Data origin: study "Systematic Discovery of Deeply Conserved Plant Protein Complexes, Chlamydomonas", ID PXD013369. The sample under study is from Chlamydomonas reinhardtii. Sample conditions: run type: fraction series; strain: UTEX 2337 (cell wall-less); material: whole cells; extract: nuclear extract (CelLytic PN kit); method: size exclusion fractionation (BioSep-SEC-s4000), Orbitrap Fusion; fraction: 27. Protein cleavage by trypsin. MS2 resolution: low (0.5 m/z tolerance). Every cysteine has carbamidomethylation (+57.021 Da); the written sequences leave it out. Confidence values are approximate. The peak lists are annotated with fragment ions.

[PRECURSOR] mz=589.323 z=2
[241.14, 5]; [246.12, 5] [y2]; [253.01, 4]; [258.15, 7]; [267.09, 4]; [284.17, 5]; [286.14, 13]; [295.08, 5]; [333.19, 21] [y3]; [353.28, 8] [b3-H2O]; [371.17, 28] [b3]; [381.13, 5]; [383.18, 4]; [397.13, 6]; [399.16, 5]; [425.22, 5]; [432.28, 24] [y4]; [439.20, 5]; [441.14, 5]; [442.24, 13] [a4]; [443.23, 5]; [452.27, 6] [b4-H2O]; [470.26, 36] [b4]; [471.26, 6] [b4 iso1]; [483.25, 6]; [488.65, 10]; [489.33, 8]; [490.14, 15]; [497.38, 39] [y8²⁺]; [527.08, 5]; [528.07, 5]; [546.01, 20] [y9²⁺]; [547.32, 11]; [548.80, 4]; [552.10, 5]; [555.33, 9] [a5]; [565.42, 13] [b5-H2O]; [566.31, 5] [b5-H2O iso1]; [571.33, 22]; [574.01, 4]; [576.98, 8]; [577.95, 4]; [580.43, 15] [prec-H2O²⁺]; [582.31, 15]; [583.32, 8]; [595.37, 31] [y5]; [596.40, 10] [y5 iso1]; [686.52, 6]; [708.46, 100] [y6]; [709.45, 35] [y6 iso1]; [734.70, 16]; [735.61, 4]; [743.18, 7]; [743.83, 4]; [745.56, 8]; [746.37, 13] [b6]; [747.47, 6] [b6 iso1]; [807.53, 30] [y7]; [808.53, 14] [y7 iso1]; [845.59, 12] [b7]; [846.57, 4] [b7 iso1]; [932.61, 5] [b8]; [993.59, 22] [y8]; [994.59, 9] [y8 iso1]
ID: SPWVLYVSAR 99%
Monoisotopic mass: 1176.6291 Da | Intensity explained: 67% | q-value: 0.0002 | Source protein: Uncharacterized protein (CHLRE_17g712300v5, A0A2K3CPR2) | Protein's organism: Chlamydomonas reinhardtii | Neutral mass: 1176.631 Da